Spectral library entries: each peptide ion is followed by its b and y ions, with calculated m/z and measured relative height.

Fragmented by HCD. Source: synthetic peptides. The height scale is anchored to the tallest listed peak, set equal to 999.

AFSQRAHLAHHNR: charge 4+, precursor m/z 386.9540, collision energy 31
<pre>
mz 175.119 y 658 ann y1
mz 213.614 y 182 ann y3(2+)
mz 219.113 y 85 ann b2
mz 282.143 y 486 ann y4(2+)
mz 289.162 y 208 ann y2
mz 317.662 y 171 ann y5(2+)
mz 374.204 y 136 ann y6(2+)
mz 426.221 y 747 ann y3
mz 442.901 y 999 ann y11(3+)
mz 456.246 y 64 ann b8(2+)
mz 478.252 y 48 ann y8(2+)
mz 491.924 y 534 ann y12(3+)
mz 563.280 y 586 ann y4
mz 590.305 y 47 ann b5
mz 620.332 y 57 ann y10(2+)
mz 634.317 y 480 ann y5
mz 663.848 y 179 ann y11(2+)
mz 747.401 y 113 ann y6
mz 911.485 y 103 ann b8
</pre>

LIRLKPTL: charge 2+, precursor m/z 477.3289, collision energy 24
<pre>
mz 132.102 y 30 ann y1
mz 227.175 y 46 ann b2
mz 233.150 y 71 ann y2
mz 312.731 y 17 ann b5(2+)
mz 330.202 y 736 ann y3
mz 361.258 y 250 ann b6(2+)
mz 364.245 y 12 ann y6(2+)
mz 383.277 y 79 ann b3
mz 411.782 y 892 ann b7(2+)
mz 420.787 y 851 ann y7(2+)
mz 458.297 y 30 ann y4
mz 496.361 y 62 ann b4
mz 571.381 y 24 ann y5
mz 624.456 y 999 ann b5
mz 721.508 y 19 ann b6
mz 727.482 y 70 ann y6
mz 822.556 y 16 ann b7
mz 840.567 y 58 ann y7
</pre>

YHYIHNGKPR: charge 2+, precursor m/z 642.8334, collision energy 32
<pre>
mz 175.119 y 32 ann y1
mz 272.172 y 116 ann y2
mz 301.130 y 939 ann b2
mz 354.699 y 68 ann y6(2+)
mz 400.267 y 19 ann y3
mz 457.288 y 70 ann y4
mz 464.193 y 490 ann b3
mz 492.772 y 141 ann y8(2+)
mz 561.302 y 438 ann y9(2+)
mz 571.331 y 186 ann y5
mz 577.277 y 74 ann b4
mz 708.390 y 518 ann y6
mz 714.336 y 27 ann b5
mz 821.474 y 493 ann y7
mz 828.379 y 26 ann b6
mz 984.537 y 999 ann y8
mz 1013.495 y 32 ann b8
mz 1121.596 y 10 ann y9
</pre>

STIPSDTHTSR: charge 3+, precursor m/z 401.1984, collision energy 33
<pre>
mz 175.119 y 353 ann y1
mz 189.087 y 211 ann b2
mz 250.632 y 56 ann y4(2+)
mz 262.151 y 92 ann y2
mz 301.156 y 136 ann y5(2+)
mz 363.199 y 248 ann y3
mz 402.186 y 238 ann y7(2+)
mz 450.712 y 999 ann y8(2+)
mz 500.258 y 226 ann y4
mz 601.305 y 262 ann y5
mz 716.332 y 288 ann y6
mz 803.364 y 666 ann y7
mz 900.417 y 107 ann y8
</pre>

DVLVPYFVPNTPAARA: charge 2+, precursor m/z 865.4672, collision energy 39
<pre>
mz 215.103 y 999 ann b2
mz 246.156 y 14 ann y2
mz 317.193 y 6 ann y3
mz 328.187 y 504 ann b3
mz 399.217 y 8 ann y8(2+)
mz 427.255 y 17 ann b4
mz 485.283 y 100 ann y5
mz 586.331 y 36 ann y6
mz 700.374 y 19 ann y7
mz 797.426 y 635 ann y8
mz 896.495 y 118 ann y9
mz 1043.563 y 107 ann y10
mz 1206.627 y 50 ann y11
mz 1303.679 y 499 ann y12
mz 1402.748 y 11 ann y13
</pre>

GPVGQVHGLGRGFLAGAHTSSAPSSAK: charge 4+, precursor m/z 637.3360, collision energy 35
<pre>
mz 147.113 y 474 ann y1
mz 155.081 y 999 ann b2
mz 218.150 y 138 ann y2
mz 254.150 y 166 ann b3
mz 305.182 y 100 ann y3
mz 311.171 y 84 ann b4
mz 439.230 y 36 ann b5
mz 486.741 y 125 ann y10(2+)
mz 489.267 y 384 ann y5
mz 538.298 y 58 ann b6
mz 586.289 y 56 ann y13(2+)
mz 647.336 y 190 ann y7
mz 670.349 y 208 ann y21(3+)
mz 675.357 y 65 ann b7
mz 703.371 y 192 ann y22(3+)
mz 716.365 y 121 ann y15(2+)
mz 734.368 y 389 ann y8
mz 752.413 y 202 ann b16(2+)
mz 765.065 y 409 ann y24(3+)
mz 787.931 y 162 ann b17(2+)
mz 798.088 y 131 ann y25(3+)
mz 835.416 y 318 ann y9
mz 936.490 y 99 ann y20(2+)
</pre>

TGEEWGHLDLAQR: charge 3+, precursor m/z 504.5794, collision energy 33
<pre>
mz 159.076 y 968 ann b2
mz 175.119 y 573 ann y1
mz 288.119 y 210 ann b3
mz 303.178 y 107 ann y2
mz 374.215 y 238 ann y3
mz 399.164 y 55 ann b7(2+)
mz 426.738 y 593 ann y7(2+)
mz 455.249 y 634 ann y8(2+)
mz 487.299 y 334 ann y4
mz 548.288 y 743 ann y9(2+)
mz 602.326 y 628 ann y5
mz 612.810 y 427 ann y10(2+)
mz 677.331 y 541 ann y11(2+)
mz 705.842 y 999 ann y12(2+)
mz 715.410 y 563 ann y6
mz 852.469 y 166 ann y7
mz 909.490 y 358 ann y8
</pre>

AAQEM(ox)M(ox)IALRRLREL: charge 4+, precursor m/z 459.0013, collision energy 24
<pre>
mz 132.102 y 13 ann y1
mz 143.081 y 136 ann b2
mz 271.140 y 12 ann b3
mz 380.584 y 3 ann y9(3+)
mz 429.596 y 11 ann y10(3+)
mz 478.607 y 56 ann y11(3+)
mz 521.622 y 323 ann y12(3+)
mz 564.308 y 999 ann y13(3+)
mz 567.968 y 4 ann b14(3+)
mz 587.987 y 339 ann y14(3+)
mz 717.408 y 5 ann y11(2+)
</pre>

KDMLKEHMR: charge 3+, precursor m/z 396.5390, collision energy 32
<pre>
mz 175.119 y 999 ann y1
mz 222.113 y 220 ann y3(2+)
mz 306.159 y 397 ann y2
mz 350.682 y 274 ann y5(2+)
mz 373.199 y 49 ann b6(2+)
mz 375.170 y 48 ann b3
mz 407.224 y 234 ann y6(2+)
mz 443.218 y 794 ann y3
mz 472.744 y 258 ann y7(2+)
mz 530.257 y 382 ann y8(2+)
mz 572.261 y 994 ann y4
mz 700.356 y 720 ann y5
mz 813.440 y 272 ann y6
</pre>

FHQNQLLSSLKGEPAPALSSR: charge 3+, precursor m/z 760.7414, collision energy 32
<pre>
mz 175.119 y 46 ann y1
mz 262.151 y 17 ann y2
mz 285.135 y 873 ann b2
mz 315.682 y 97 ann y6(2+)
mz 328.151 y 16 ann b5(2+)
mz 349.183 y 53 ann y3
mz 351.201 y 13 ann y7(2+)
mz 384.693 y 31 ann b6(2+)
mz 399.727 y 38 ann y8(2+)
mz 413.193 y 201 ann b3
mz 441.235 y 40 ann b7(2+)
mz 462.267 y 30 ann y4
mz 484.751 y 16 ann b8(2+)
mz 527.236 y 43 ann b4
mz 533.304 y 30 ann y5
mz 556.807 y 138 ann y11(2+)
mz 613.349 y 38 ann y12(2+)
mz 630.357 y 330 ann y6
mz 655.295 y 103 ann b5
mz 656.865 y 25 ann y13(2+)
mz 677.367 y 37 ann b12(2+)
mz 700.381 y 92 ann y14(2+)
mz 701.394 y 86 ann y7
mz 741.889 y 106 ann b13(2+)
mz 756.923 y 47 ann y15(2+)
mz 768.379 y 154 ann b6
mz 798.447 y 999 ann y8
mz 813.465 y 44 ann y16(2+)
mz 825.934 y 17 ann b15(2+)
mz 877.494 y 29 ann y17(2+)
mz 881.463 y 88 ann b7
mz 927.489 y 93 ann y9
mz 934.515 y 119 ann y18(2+)
mz 968.495 y 41 ann b8
mz 984.511 y 601 ann y10
mz 998.545 y 220 ann y19(2+)
mz 1055.527 y 25 ann b9
mz 1112.606 y 126 ann y11
mz 1168.611 y 38 ann b10
mz 1225.690 y 30 ann y12
mz 1312.722 y 35 ann y13
mz 1399.754 y 67 ann y14
mz 1482.770 y 11 ann b13
mz 1512.838 y 21 ann y15
</pre>